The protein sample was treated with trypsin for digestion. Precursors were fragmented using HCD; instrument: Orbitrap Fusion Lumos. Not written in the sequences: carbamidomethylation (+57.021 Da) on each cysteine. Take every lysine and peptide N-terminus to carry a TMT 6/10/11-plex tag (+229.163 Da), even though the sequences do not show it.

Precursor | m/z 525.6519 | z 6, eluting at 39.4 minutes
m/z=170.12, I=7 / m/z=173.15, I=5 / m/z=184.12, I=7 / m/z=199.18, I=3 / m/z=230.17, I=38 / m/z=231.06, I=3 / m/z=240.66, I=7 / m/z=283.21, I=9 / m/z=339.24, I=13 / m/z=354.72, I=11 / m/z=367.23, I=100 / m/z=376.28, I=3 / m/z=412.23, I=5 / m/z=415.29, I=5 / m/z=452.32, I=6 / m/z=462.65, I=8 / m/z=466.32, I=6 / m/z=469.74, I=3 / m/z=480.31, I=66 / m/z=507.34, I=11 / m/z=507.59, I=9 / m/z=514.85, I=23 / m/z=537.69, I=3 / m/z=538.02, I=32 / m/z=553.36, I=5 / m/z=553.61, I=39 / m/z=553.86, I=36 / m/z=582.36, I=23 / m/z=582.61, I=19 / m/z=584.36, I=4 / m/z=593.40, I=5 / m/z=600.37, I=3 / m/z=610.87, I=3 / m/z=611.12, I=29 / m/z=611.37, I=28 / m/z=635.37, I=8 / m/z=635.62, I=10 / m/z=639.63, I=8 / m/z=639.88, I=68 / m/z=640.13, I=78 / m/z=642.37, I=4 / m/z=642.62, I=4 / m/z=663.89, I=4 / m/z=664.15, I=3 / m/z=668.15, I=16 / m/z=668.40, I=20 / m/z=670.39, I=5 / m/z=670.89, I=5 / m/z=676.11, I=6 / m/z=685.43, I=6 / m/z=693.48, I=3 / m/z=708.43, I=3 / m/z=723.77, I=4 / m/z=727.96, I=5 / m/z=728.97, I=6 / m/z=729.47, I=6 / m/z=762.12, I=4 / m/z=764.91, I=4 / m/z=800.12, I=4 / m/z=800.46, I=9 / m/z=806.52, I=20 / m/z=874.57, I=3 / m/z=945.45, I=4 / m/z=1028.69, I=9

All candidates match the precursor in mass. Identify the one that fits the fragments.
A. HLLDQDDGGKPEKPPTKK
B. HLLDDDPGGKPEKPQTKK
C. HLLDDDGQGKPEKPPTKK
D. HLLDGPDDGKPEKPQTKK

It is C, HLLDDDGQGKPEKPPTKK. b and y ions that find a matching peak: 16 for A, 10 for B, 18 for C and 8 for D.

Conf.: 0.99
Assigned peaks: 376.28 -> y1 | 466.32 -> y4 2+ | 1028.69 -> y5 | 514.85 -> y5 2+ | 693.48 -> y6 2+ | 462.65 -> y6 3+ | 806.52 -> y8 2+ | 538.02 -> y8 3+ | 676.11 -> y10 3+ | 367.23 -> b1 | 184.12 -> b1 2+ | 480.31 -> b2 | 240.66 -> b2 2+ | 593.40 -> b3 | 708.43 -> b4 | 354.72 -> b4 2+ | 412.23 -> b5 2+ | 469.74 -> b6 2+ | 339.24 -> a1 | 452.32 -> a2 | 584.36 -> int(KPE) | 600.37 -> int(GQGK) | 230.17 -> whole tag